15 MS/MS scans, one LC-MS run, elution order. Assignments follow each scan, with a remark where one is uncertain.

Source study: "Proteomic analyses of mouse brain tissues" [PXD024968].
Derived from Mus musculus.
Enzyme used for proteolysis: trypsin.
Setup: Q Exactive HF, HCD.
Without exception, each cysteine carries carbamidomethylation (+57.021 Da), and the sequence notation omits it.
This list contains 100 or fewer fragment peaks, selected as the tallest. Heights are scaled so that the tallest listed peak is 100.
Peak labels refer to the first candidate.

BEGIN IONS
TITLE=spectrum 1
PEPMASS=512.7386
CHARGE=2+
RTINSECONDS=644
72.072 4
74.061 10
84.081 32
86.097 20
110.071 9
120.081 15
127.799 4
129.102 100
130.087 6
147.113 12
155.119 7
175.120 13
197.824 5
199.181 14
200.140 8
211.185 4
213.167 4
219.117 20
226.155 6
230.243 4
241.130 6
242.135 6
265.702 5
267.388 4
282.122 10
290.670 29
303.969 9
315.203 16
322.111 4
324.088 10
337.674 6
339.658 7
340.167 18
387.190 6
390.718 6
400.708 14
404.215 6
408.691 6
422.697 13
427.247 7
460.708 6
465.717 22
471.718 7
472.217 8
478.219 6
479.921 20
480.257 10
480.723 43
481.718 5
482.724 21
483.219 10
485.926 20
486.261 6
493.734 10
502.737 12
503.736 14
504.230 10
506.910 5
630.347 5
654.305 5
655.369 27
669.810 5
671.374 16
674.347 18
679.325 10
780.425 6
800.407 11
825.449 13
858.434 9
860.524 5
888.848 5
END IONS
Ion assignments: none
Leading candidate: unknown

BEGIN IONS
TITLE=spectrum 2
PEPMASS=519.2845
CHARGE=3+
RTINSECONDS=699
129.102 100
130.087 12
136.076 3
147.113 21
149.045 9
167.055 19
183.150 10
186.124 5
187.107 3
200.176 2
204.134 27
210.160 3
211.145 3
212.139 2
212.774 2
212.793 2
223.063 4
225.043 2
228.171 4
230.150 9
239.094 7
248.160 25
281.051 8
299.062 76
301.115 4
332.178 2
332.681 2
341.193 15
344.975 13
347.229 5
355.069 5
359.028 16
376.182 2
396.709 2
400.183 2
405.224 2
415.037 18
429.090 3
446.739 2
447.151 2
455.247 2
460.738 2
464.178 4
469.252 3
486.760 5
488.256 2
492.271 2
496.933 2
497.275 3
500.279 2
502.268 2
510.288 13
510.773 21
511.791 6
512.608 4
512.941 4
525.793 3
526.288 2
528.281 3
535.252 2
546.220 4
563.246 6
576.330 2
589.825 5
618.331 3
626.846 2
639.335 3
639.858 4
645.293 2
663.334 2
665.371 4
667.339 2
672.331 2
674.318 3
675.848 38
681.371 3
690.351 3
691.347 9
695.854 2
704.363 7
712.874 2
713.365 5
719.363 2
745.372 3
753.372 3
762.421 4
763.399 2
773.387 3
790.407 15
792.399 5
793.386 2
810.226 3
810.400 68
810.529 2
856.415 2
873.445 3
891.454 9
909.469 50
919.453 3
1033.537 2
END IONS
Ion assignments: none
Leading candidate: unassigned

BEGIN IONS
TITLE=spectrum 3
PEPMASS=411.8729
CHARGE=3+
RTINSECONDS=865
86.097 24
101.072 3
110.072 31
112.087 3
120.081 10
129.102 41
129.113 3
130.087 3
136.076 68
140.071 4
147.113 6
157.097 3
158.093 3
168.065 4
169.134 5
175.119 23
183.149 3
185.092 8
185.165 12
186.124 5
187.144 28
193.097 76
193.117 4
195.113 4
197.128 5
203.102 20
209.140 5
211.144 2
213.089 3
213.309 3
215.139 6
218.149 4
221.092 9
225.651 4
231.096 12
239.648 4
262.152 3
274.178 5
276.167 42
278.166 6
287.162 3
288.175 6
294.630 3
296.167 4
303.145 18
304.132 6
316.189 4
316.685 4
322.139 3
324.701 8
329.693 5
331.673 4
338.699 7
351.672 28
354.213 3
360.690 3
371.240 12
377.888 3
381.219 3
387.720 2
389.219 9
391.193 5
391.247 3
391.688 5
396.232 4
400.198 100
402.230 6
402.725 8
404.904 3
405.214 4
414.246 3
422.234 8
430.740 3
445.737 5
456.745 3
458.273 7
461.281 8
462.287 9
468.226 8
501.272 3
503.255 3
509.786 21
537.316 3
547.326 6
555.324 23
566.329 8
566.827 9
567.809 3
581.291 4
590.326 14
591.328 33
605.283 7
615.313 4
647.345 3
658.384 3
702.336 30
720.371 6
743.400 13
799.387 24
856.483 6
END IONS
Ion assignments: none
Leading candidate: no confident match

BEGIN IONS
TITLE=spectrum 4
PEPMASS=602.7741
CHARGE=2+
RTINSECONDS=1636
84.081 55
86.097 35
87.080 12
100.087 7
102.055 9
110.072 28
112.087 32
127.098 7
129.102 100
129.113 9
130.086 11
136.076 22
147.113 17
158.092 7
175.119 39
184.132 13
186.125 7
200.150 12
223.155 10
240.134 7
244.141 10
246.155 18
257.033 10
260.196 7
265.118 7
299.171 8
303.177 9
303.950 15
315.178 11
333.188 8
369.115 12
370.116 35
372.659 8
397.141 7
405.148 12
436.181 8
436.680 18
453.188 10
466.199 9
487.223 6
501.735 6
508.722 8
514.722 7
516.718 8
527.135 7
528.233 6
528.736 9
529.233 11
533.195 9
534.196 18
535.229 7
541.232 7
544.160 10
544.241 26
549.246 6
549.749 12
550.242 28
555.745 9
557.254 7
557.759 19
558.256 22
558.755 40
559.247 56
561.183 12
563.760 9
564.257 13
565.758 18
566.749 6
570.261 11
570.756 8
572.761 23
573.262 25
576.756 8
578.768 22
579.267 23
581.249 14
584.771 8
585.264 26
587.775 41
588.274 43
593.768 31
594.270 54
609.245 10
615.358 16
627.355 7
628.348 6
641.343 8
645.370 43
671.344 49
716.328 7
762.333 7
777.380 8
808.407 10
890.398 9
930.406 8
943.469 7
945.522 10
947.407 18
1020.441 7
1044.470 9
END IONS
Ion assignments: none
Leading candidate: no confident match

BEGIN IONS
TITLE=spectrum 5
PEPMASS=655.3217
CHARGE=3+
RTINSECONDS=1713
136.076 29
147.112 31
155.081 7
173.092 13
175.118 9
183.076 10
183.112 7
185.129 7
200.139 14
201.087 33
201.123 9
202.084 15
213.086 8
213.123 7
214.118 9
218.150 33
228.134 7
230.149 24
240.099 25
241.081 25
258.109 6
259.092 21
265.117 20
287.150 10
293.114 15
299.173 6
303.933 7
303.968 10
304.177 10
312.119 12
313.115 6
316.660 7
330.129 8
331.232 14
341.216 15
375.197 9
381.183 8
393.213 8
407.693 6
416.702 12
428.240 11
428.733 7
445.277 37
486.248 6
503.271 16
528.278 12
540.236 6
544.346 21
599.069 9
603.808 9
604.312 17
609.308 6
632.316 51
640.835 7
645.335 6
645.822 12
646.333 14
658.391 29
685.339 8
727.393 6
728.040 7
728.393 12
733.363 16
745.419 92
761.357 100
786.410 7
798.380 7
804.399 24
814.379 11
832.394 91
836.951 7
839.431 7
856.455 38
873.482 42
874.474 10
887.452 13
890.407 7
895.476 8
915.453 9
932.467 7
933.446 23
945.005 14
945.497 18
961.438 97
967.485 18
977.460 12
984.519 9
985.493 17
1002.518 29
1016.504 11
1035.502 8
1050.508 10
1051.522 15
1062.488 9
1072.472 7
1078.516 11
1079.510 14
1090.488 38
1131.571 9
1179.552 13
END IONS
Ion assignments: none
Leading candidate: unknown

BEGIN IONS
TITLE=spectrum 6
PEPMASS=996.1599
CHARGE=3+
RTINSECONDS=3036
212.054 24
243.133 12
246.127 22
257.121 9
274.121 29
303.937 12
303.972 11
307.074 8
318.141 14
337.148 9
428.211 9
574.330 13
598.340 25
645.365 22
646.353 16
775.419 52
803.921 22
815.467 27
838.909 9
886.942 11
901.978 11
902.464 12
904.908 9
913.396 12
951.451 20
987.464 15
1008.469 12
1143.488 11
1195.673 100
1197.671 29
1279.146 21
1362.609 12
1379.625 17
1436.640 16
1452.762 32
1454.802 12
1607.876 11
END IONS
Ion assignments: none
Leading candidate: not identified

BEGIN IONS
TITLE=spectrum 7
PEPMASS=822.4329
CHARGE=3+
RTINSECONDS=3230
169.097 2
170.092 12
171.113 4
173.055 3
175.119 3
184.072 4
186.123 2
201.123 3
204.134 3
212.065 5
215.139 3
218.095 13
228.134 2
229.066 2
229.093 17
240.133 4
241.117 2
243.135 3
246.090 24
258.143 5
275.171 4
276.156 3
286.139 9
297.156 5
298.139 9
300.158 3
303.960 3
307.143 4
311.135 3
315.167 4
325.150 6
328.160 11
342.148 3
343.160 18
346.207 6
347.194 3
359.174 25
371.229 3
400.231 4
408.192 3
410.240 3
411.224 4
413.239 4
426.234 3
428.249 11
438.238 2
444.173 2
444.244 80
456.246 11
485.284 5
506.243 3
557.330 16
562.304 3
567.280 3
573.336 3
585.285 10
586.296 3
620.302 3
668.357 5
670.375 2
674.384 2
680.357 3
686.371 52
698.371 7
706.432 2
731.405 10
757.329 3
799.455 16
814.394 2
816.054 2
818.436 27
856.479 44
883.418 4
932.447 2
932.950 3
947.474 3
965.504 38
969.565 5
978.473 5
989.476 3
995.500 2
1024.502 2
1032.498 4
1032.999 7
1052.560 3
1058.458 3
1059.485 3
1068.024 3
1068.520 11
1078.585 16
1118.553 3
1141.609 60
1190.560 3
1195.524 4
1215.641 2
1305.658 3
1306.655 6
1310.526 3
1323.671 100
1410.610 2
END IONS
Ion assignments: none
Leading candidate: no confident match

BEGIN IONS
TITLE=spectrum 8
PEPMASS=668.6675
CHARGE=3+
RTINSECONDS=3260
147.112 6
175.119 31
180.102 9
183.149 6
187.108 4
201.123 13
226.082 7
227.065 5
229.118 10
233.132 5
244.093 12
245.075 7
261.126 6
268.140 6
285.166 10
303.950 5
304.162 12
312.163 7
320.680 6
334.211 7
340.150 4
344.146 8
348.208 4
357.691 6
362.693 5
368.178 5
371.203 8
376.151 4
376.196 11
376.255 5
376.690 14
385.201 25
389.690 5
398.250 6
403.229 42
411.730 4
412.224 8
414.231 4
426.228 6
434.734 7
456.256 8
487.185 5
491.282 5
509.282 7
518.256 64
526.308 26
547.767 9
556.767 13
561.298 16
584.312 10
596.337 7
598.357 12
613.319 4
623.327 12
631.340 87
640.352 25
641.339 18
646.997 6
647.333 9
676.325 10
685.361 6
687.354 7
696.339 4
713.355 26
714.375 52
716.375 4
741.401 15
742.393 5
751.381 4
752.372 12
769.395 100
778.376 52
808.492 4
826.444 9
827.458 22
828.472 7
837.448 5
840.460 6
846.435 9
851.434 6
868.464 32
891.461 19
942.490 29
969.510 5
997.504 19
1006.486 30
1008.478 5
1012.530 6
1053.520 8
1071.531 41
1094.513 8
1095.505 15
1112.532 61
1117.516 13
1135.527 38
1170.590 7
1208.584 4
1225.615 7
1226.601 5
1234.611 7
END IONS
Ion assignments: none
Leading candidate: no reliable match

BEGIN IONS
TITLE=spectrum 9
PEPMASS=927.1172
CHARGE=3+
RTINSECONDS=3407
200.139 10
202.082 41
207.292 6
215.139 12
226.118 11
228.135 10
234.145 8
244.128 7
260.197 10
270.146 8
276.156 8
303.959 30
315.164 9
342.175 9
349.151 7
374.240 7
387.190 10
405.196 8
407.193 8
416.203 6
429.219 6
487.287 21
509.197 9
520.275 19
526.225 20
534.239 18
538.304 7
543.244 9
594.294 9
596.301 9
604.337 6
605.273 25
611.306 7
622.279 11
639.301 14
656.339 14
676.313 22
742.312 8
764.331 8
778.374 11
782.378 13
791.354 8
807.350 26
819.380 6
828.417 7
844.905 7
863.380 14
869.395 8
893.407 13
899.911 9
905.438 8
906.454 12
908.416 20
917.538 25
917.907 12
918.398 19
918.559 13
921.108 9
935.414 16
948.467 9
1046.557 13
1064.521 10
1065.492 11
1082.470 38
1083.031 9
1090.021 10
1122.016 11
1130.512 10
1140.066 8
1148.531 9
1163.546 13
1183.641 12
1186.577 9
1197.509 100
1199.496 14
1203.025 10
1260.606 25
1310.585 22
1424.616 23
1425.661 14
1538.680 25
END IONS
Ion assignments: none
Leading candidate: unidentified

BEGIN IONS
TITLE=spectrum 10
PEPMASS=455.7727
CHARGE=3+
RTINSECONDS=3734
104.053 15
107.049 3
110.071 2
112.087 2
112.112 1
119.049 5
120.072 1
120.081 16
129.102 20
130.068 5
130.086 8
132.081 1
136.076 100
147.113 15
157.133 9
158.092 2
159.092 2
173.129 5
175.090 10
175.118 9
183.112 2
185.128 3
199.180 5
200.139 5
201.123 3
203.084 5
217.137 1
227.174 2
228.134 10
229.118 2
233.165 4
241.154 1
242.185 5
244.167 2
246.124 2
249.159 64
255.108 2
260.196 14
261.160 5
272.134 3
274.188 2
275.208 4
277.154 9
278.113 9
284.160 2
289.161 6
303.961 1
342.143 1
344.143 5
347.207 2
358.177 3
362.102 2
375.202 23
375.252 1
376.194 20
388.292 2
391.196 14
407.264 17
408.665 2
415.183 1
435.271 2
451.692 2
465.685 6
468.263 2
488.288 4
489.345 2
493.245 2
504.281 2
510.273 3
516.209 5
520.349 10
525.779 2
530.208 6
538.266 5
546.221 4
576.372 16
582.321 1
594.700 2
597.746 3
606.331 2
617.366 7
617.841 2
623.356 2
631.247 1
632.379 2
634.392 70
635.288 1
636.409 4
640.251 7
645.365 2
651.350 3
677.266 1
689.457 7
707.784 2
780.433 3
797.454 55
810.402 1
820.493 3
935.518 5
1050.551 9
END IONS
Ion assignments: none
Leading candidate: no confident match
Some peaks fit a peptide that may have been co-isolated: LYNLFLK/2 at m/z 455.77, with y1 147.11, y2 260.20, b2 277.15, b3 391.20, y3 407.26, b4 504.28, y4 520.35, y5 634.39, b5 651.35, y6 797.45

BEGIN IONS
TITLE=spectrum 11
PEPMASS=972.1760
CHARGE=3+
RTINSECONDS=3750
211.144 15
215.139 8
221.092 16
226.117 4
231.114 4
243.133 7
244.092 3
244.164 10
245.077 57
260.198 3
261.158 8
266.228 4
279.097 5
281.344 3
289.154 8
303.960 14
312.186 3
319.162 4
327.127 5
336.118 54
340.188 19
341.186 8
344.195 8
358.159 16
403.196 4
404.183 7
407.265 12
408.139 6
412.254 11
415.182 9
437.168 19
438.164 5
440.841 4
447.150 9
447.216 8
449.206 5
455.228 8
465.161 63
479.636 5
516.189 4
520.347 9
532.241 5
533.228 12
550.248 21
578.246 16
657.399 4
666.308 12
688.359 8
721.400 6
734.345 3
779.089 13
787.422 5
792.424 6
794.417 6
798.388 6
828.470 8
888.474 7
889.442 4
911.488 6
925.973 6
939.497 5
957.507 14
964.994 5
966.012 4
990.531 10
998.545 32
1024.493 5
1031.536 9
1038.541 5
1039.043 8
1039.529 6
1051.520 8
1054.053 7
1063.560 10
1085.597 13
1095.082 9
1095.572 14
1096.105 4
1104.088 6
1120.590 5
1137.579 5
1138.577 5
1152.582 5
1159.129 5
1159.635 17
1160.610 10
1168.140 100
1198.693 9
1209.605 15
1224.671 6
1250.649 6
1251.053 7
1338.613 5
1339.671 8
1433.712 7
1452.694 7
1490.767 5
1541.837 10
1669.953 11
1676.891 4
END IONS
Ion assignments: none
Leading candidate: unidentified

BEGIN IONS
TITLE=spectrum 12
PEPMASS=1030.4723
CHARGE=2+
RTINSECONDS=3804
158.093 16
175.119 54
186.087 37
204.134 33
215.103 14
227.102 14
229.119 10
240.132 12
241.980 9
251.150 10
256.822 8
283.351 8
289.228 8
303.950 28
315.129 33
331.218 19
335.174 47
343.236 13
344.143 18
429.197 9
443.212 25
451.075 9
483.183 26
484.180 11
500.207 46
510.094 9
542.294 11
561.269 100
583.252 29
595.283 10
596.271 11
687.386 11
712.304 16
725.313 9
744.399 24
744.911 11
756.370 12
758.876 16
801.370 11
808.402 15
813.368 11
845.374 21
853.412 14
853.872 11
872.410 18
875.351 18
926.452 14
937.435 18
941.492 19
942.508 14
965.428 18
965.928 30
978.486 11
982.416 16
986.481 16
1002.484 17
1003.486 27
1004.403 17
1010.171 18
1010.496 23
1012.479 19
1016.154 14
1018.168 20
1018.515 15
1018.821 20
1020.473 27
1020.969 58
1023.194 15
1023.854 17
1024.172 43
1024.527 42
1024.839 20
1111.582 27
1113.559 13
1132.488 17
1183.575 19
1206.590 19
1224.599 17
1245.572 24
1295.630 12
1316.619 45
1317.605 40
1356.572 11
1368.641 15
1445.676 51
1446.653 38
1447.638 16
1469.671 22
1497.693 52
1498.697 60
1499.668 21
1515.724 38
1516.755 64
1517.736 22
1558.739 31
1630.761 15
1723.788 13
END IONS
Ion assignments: none
Leading candidate: no confident match

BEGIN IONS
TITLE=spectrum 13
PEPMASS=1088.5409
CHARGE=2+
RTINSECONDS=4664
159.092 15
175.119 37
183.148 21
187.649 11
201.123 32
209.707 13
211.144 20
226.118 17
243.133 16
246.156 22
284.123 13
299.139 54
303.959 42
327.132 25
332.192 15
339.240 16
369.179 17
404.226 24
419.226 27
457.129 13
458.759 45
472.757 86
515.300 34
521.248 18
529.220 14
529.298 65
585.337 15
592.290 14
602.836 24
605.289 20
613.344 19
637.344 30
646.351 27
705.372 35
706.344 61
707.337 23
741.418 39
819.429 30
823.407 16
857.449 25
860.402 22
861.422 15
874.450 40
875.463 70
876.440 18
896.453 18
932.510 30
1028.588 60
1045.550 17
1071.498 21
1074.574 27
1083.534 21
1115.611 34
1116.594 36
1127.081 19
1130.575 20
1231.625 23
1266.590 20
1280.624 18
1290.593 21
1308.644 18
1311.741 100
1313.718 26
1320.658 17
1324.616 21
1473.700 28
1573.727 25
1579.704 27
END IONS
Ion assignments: none
Leading candidate: no confident match

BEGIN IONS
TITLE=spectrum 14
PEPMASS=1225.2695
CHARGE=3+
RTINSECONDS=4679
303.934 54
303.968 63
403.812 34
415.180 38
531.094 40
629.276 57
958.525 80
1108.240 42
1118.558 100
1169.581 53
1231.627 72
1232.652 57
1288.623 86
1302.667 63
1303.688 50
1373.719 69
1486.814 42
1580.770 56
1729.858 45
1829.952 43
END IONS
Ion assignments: none
Leading candidate: none found

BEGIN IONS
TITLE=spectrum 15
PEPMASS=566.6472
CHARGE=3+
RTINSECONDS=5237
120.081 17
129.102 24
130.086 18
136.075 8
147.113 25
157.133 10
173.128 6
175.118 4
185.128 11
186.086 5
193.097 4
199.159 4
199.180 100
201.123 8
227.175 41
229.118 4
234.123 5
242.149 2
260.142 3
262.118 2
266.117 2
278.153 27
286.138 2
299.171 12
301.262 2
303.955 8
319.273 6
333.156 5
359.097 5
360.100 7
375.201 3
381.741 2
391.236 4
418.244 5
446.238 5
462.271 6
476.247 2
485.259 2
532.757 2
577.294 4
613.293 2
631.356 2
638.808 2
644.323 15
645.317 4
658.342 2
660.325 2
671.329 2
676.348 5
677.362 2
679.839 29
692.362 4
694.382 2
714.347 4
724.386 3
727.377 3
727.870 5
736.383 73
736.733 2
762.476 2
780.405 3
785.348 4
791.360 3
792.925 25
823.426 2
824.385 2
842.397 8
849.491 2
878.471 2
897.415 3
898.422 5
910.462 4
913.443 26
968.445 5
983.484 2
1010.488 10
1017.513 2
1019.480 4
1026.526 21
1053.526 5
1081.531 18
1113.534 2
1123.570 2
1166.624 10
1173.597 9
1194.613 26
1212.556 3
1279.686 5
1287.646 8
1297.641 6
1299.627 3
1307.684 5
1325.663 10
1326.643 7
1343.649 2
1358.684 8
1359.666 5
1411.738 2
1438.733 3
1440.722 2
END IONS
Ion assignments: none
Leading candidate: unassigned